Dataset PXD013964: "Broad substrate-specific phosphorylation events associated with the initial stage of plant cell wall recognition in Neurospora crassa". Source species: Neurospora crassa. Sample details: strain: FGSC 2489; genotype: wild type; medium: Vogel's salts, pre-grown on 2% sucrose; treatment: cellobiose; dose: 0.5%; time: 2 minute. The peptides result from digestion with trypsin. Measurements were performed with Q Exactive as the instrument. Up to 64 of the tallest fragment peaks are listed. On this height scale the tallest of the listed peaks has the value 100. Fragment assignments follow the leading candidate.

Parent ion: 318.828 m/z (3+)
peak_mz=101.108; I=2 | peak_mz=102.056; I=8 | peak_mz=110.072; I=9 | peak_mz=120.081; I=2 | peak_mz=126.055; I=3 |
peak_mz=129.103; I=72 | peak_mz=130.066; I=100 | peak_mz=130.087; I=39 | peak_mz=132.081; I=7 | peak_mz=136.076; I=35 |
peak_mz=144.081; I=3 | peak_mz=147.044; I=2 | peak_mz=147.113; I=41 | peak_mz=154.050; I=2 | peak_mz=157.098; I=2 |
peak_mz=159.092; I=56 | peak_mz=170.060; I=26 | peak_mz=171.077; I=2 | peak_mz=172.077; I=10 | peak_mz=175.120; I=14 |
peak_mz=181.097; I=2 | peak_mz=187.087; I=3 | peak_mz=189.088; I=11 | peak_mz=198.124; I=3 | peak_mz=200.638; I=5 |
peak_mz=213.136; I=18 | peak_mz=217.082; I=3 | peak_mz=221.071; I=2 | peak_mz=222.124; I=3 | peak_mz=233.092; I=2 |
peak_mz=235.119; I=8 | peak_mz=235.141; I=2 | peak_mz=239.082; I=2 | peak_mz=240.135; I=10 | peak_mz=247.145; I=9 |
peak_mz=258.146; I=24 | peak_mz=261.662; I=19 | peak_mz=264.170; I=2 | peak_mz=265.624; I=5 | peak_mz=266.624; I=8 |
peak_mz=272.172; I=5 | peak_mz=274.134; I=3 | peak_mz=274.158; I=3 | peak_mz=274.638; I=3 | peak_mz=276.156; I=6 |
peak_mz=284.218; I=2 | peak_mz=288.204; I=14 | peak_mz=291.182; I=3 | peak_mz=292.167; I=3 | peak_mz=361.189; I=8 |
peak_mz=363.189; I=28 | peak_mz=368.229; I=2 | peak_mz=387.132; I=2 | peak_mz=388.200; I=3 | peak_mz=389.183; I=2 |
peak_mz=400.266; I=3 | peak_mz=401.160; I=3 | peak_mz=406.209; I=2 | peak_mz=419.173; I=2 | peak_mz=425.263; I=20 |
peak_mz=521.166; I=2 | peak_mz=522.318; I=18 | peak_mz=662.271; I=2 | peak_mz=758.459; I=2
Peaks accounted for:
y1 +K	147.11
y2 +E	276.16
y3 +S	363.19
b2 +KY	292.17
b3 +N	406.21
y1-18	129.10
y1-17	130.09
y2-18	258.15
y2-17(2+)	130.07
y4-17(2+)	266.62
b2-18	274.16
b3-18	388.20
b3-17	389.18
a1	101.11
a2	264.17
internal-SE-28	189.09
internal-SE	217.08
immonium E	102.06
immonium Y	136.08
immonium W	159.09
Peptide: KYNWSEK, probability 0.98
Mods: none; Elemental formula: C44H63N11O13; Bond coverage: 5 of 6; Protein: Ribosomal protein L37 (NCU01966, V5IQ48); Species: Neurospora crassa